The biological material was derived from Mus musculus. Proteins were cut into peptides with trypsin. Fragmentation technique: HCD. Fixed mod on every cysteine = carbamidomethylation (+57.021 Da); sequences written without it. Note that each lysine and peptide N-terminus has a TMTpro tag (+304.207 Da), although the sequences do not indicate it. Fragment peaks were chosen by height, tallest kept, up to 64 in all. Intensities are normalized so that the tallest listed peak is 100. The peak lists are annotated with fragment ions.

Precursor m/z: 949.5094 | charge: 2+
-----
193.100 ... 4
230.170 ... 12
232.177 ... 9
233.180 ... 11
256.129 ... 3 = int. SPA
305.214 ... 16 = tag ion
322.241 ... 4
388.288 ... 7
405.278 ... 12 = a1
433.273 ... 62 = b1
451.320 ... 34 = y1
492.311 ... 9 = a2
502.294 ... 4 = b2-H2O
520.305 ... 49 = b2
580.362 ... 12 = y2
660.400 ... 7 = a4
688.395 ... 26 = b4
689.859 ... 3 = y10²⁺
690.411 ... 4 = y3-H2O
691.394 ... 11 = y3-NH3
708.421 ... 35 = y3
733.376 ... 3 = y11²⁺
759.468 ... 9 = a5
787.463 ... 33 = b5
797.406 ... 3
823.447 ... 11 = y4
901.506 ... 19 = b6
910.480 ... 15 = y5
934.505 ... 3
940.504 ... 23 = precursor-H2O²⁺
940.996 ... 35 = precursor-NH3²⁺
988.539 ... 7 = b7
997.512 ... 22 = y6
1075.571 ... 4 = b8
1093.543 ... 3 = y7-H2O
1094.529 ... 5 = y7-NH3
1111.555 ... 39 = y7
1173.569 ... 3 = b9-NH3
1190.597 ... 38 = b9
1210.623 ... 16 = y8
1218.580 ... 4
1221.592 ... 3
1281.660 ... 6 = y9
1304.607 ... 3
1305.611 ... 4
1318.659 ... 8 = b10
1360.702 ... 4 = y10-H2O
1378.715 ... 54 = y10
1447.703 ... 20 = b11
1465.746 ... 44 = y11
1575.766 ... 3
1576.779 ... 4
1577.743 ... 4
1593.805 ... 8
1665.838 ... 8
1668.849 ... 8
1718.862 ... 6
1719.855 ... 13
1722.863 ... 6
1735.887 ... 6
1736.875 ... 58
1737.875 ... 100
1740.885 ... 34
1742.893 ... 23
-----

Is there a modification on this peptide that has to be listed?
None.

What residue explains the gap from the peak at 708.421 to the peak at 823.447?
A gap of 115.026 fits aspartate (D), residue mass 115.027.

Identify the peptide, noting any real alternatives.
QSPAVNSSDQEK (confident, 99%)

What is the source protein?
RAB11-binding protein RELCH (Relch, Q148V7), residues 421 to 432.

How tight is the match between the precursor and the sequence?
Theoretical m/z = 949.5092, thus error = +0.2 ppm.

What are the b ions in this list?
b1, b2, b4, b5, b6, b7, b8, b9, b10 and b11.

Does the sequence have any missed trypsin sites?
Zero.